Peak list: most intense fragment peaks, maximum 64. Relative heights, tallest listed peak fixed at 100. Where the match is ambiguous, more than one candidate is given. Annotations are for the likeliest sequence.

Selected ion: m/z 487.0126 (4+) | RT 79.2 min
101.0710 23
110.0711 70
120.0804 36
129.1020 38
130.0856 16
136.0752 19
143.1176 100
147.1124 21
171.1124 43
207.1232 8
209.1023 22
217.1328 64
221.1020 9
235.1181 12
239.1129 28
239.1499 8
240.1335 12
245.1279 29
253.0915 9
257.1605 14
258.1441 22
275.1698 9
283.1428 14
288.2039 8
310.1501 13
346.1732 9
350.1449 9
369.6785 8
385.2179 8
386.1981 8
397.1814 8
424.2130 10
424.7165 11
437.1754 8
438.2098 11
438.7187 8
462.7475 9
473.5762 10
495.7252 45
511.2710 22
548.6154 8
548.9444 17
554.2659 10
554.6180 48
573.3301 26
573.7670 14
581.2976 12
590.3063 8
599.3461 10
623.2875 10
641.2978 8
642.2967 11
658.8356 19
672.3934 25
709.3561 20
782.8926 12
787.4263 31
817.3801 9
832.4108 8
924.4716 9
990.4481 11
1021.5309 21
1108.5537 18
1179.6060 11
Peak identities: y1+ +K at 147.1124 | y2+ +Q at 275.1698 | y5+ +GLQ at 573.3301 | y6+ +V at 672.3934 | y7+ +D at 787.4263 | y8+ +H at 924.4716 | y10+ +SP at 1108.5537 | y11+ +A at 1179.6060 | y11++ at 590.3063 | y12++ +H at 658.8356 | y13++ +T at 709.3561 | y14++ +F at 782.8926 | y15+++ +P at 554.6180 | b2+ +LG at 171.1124 | b9++ at 462.7475 | b10+ +P at 1021.5309 | b10++ at 511.2710 | y1-H2O+ at 129.1020 | y1-NH3+ at 130.0856 | y2-H2O+ at 257.1605 | y2-NH3+ at 258.1441 | y3-NH3+ at 386.1981 | y7-H2O++ at 385.2179 | y11-H2O++ at 581.2976 | a2+ at 143.1176 | int(PH-CO) at 207.1232 | int(HA) at 209.1023 | int(PF-CO) at 217.1328 | int(TH-H2O) at 221.1020 | int(PH) at 235.1181 | int(TH) at 239.1129 | int(PF) at 245.1279 | int(HD) at 253.0915 | int(THA) at 310.1501 | int(PFT) at 346.1732 | int(PHD) at 350.1449 | int(THAS) at 397.1814 | int(SPHD) at 437.1754 | int(PFTHA) at 554.2659 | int(PFTHAS) at 641.2978 | imm(Q) at 101.0710 | imm(H) at 110.0711 | imm(F) at 120.0804
Putative IDs:
1) LGLPFTHASPHDVGLQQK | 0.99
Chemical formula: C88H137N25O25
Precursor error: -0.2 ppm
Explained intensity: 78%
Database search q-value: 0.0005
Precursor neutral mass: 1944.021 Da

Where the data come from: Cleaved with trypsin. Mass spectrometer: Q Exactive. Fragmentation method: HCD.